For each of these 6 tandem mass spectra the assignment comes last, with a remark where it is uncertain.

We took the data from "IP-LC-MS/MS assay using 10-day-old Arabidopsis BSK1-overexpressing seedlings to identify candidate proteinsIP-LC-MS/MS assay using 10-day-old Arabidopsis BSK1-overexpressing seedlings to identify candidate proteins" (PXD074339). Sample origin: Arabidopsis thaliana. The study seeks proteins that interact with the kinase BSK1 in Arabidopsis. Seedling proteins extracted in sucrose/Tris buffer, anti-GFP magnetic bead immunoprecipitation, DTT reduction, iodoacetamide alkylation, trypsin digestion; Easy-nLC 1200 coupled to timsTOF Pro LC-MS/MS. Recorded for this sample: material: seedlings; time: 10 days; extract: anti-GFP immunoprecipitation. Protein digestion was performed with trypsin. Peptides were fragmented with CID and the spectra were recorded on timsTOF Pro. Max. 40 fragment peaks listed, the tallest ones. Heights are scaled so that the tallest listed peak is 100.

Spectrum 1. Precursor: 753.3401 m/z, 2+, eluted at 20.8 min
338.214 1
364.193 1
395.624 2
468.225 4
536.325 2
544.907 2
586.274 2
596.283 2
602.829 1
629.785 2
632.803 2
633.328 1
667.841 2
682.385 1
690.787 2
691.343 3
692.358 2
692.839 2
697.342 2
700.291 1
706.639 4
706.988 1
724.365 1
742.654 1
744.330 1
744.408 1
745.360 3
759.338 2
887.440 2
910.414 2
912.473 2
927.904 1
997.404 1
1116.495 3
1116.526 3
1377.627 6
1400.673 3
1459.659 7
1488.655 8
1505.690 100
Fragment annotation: 596.283 [y4], 759.338 [y5 +Y], 887.440 [y6 +K], 1116.495 [y8 +ND], 1377.627 [y10 +NF], 910.414 [b7], 744.330 [prec-H2O²⁺], 1505.690 [prec]
Proposed peptide: [+57.0215]-ANFNDKYEEYR
Assignment confidence: outside chance
Runners-up: nothing close
Measured neutral mass: 1504.666 Da

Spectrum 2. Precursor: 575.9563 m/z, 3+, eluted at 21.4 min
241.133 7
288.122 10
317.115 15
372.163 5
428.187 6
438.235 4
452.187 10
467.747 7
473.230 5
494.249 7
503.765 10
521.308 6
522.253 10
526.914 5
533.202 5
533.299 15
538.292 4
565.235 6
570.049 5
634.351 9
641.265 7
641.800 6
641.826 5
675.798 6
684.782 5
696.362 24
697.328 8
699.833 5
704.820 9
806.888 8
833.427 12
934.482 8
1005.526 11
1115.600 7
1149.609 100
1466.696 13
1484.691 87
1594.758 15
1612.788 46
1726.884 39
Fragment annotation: 533.299 [y5], 696.362 [y6 +Y], 833.427 [y7 +H], 934.482 [y8 +T], 467.747 [y8²⁺], 1005.526 [y9 +A], 641.800 [y11²⁺ +NY], 1484.691 [y13 +SN[+0.9840]], 1612.788 [y14 +K], 806.888 [y14²⁺], 697.328 [b12²⁺], 494.249 [y9-H2O²⁺], 1466.696 [y13-H2O], 1594.758 [y14-H2O], 288.122 [int AES], 317.115 [int SN[+0.9840]N]
Proposed peptide: LKSN[+0.9840]NYATHYAESVK
Assignment confidence: favoured
Runners-up: LKSNN[+0.9840]YATHYAESVK, outside chance
Measured neutral mass: 1724.847 Da

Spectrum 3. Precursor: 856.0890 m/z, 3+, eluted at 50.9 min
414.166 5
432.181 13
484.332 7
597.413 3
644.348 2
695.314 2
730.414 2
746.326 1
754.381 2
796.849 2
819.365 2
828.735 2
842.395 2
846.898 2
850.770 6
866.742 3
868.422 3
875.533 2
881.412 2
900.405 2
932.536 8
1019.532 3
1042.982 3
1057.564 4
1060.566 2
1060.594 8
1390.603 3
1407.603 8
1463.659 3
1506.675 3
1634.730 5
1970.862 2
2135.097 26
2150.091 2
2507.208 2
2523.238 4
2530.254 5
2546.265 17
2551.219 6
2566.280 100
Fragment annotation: 484.332 [y4], 597.413 [y5 +L], 932.536 [y8 +GDY], 1060.566 [y9 +Q], 644.348 [y11²⁺ +QV], 730.414 [y13²⁺ +AT], 1019.532 [y18²⁺], 2135.097 [y19 +P], 432.181 [b5], 1407.603 [b14], 1506.675 [b15 +V], 1634.730 [b16 +Q], 414.166 [b5-H2O], 1390.603 [b14-NH3]
Proposed peptide: AGDSTPEELANATQVQGDYLPIVR plus a sodium ion in place of a proton (+21.982 Da), site not determined
Assignment confidence: uncertain
Runners-up: nothing close
Measured neutral mass: 2565.245 Da

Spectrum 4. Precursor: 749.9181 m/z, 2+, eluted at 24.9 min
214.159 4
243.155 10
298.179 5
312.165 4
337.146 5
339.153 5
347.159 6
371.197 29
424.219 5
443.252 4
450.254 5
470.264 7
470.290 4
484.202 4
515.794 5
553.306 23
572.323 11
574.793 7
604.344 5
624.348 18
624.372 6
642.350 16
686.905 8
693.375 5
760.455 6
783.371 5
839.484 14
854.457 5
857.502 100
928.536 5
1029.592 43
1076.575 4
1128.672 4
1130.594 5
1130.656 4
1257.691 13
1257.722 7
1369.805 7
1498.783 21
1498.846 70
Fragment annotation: 857.502 [y9], 928.536 [y10 +A], 1029.592 [y11 +T], 1257.691 [y13 +EV], 371.197 [b3 +[+57.0215]-AIE], 470.264 [b4 +V], 642.350 [b6 +TA], 839.484 [y9-H2O], 553.306 [b5-H2O], 624.348 [b6-H2O], 214.159 [a2], 1498.846 [prec], 443.252 [int IEVT]
Proposed peptide: [+57.0215]-AIEVTAPGGGSLNKK
Assignment confidence: outside chance
Runners-up: nothing close
Measured neutral mass: 1497.822 Da

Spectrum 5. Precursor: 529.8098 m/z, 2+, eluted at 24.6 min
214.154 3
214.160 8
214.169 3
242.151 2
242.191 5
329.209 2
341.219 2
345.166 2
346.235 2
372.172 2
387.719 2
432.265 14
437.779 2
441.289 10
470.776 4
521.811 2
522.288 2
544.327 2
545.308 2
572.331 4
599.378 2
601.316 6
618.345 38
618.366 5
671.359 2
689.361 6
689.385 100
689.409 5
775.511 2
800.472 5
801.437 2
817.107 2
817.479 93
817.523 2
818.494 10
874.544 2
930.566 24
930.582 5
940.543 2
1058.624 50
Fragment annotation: 432.265 [y4], 618.345 [y5 +W], 689.385 [y6 +A], 817.479 [y7 +K], 930.566 [y8 +L], 242.151 [b2 +[+57.0215]-AL], 441.289 [b4 +KA], 601.316 [y5-NH3], 214.160 [a2], 1058.624 [prec], 242.191 [int LK]
Proposed peptide: [+57.0215]-ALKAWSVAR
Assignment confidence: probable
Runners-up: nothing close
Calculated mass: 1057.6033 Da
Measured neutral mass: 1057.605 Da

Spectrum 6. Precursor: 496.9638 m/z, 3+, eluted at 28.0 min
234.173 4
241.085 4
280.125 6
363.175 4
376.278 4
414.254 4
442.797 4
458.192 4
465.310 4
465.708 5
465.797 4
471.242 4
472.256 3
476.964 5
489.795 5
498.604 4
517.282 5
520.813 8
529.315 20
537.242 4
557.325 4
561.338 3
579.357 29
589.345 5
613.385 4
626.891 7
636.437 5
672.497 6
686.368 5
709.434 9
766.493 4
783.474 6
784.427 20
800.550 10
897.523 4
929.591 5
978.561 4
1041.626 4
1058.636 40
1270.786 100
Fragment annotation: 800.550 [y6], 929.591 [y7 +E], 1058.636 [y8 +E], 579.357 [y9²⁺ +V], 1270.786 [y10 +L], 709.434 [y11²⁺ +F], 520.813 [y8-H2O²⁺], 626.891 [y10-H2O²⁺]
Proposed peptide: AFLVEEQK[+57.0215]IVKK
Assignment confidence: uncertain
Runners-up: AFLVEEQKIVK[+57.0215]K, outside chance
Measured neutral mass: 1487.870 Da